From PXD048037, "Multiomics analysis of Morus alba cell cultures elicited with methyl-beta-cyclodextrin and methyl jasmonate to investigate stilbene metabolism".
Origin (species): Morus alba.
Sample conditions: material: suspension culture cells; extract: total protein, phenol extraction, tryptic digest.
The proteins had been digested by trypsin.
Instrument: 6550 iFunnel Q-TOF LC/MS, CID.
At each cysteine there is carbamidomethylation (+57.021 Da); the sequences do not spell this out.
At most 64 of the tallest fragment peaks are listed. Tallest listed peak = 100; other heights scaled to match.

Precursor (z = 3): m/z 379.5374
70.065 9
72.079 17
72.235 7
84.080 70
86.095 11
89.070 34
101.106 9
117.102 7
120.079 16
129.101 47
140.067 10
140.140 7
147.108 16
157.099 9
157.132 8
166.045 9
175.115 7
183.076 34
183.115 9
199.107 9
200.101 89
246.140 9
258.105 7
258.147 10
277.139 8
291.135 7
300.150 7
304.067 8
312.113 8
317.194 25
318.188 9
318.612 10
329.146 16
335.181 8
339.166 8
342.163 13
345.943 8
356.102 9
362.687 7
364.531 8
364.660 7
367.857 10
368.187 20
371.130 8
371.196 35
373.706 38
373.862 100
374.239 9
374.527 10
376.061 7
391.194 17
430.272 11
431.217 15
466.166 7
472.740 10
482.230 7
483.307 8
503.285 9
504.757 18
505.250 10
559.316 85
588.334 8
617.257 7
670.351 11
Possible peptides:
#1 KFDDKEVQK	very high, 99%
Modifications: none
Error: +2.7 ppm
Backbone bonds with an ion: 5 of 8
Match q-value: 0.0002
Precursor neutral mass: 1135.590 Da
Residues the ladder does not order: D4-K5, V7-K9
Ions assigned:
72.08	immonium V
84.08	immonium K-NH3
101.11	a1
120.08	immonium F
129.10	y1-H2O
258.15	y2-NH3
373.71	y6 2+
373.86	p-NH3 3+
374.24	y3
391.19	b3
431.22	y7 2+
503.29	y4
504.76	y8 2+